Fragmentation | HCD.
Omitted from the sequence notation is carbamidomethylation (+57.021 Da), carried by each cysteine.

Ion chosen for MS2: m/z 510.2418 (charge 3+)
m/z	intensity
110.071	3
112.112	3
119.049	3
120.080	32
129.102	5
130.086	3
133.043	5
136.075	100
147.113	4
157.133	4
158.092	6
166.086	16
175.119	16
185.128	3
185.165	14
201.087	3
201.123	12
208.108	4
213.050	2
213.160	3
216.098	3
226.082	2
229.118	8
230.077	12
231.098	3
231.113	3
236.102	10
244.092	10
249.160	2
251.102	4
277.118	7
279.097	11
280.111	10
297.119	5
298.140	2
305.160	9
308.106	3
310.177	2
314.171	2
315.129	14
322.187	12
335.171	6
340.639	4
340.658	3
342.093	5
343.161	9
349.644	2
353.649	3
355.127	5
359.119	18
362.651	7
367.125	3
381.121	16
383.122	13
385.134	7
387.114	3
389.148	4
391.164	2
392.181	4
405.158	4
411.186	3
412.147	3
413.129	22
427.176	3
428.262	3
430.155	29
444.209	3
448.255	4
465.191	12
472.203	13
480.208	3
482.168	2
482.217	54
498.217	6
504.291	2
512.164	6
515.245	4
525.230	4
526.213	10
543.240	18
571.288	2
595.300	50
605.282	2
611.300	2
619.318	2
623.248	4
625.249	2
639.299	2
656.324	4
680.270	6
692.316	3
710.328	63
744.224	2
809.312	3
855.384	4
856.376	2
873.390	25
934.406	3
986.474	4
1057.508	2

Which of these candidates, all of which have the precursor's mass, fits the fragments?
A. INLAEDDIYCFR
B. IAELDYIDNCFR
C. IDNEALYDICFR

Candidate C: IDNEALYDICFR.

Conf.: 99%
Explained peaks: 120.080: imm F, 133.043: imm C(cam), 136.075: imm Y, 157.133: internal-AL-CO, 158.092: y1-NH3, 175.119: y1, 185.128: internal-AL, 201.087: internal-EA, 201.123: a2, 216.098: internal-NE-CO, 226.082: internal-NE-H2O, 229.118: b2, 230.077: internal-DN, 244.092: internal-NE, 251.102: internal-YD-CO, 279.097: internal-YD, 280.111: internal-CF-CO, 297.119: internal-NEA-H2O, 305.160: y2-NH3, 308.106: internal-CF, 314.171: internal-EAL, 315.129: internal-NEA, 322.187: y2, 343.161: b3, 359.119: internal-DNE, 389.148: internal-DIC, 392.181: internal-LYD, 430.155: internal-DNEA, 444.209: a4, 465.191: y3-NH3, 472.203: b4, 482.217: y3, 515.245: a5, 525.230: b5-H2O, 526.213: b5-NH3, 543.240: b5, 595.300: y4, 639.299: b6-NH3, 656.324: b6, 692.316: y5-H2O, 710.328: y5, 855.384: y6-H2O, 873.390: y6, 934.406: b8, 986.474: y7, 1057.508: y8